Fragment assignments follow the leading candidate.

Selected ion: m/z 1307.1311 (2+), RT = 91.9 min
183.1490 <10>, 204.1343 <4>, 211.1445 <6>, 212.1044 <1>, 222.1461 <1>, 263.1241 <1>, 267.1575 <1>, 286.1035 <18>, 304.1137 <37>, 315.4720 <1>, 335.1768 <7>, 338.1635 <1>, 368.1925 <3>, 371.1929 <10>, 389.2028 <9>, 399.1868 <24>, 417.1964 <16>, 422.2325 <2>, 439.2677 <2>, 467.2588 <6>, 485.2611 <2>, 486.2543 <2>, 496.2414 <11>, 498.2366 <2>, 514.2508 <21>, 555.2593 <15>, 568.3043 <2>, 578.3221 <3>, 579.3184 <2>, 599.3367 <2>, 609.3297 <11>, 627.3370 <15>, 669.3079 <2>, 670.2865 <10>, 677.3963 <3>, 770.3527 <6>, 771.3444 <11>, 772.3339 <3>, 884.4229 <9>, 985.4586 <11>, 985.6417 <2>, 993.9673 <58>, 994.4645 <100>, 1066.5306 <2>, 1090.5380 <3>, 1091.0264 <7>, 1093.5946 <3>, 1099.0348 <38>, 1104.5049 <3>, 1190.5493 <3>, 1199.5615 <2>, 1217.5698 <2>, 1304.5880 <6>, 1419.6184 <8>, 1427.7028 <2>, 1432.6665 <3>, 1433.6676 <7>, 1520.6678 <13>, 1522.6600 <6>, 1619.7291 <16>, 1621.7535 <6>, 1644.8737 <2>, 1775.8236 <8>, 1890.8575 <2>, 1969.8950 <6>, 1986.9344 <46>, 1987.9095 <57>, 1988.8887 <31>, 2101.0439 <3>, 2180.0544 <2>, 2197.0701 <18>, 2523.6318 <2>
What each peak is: 204.1343: y2, 335.1768: y3, 498.2366: y4, 555.2593: y5, 670.2865: y6, 771.3444: y7, 884.4229: y8, 1104.5049: y10, 1419.6184: y13, 1520.6678: y14, 1619.7291: y15, 1775.8236: y17, 1986.9344: y19, 993.9673: y19++, 2197.0701: y21, 1099.0348: y21++, 304.1137: b3, 417.1964: b4, 514.2508: b5, 627.3370: b6, 1093.5946: b11, 1969.8950: y19-NH3, 985.4586: y19-NH3++, 2180.0544: y21-NH3, 286.1035: b3-H2O, 399.1868: b4-H2O, 496.2414: b5-H2O, 609.3297: b6-H2O, 389.2028: a4, 486.2543: a5, 599.3367: a6, 183.1490: internal IP-CO, 211.1445: internal IP, 212.1044: internal PN, 368.1925: internal PNGV, 467.2588: internal PNGVV, 994.4645: y19++ M+1
Peptide: SDTIPIPNGVVTNNSGYITN[+0.9840]GYMGK
ID confidence: highly likely, 95%
Elemental formula: C113H177N29O40S; Protein match: FMR1-interacting protein NUFIP2 (NUFIP2, Q7Z417); Species: Homo sapiens; Neutral mass: 2612.248 Da; Order not fixed by the main ion series: S1-T3, P7-N8, G9-V10, N13-S15, G16-Y17, G24-K25

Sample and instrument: This sample is of Homo sapiens origin. Conditions of this sample: strain: U2OS; extract: His10-SUMO-2 conjugate purification (denaturing). Digested with trypsin. Fragmentation method: HCD.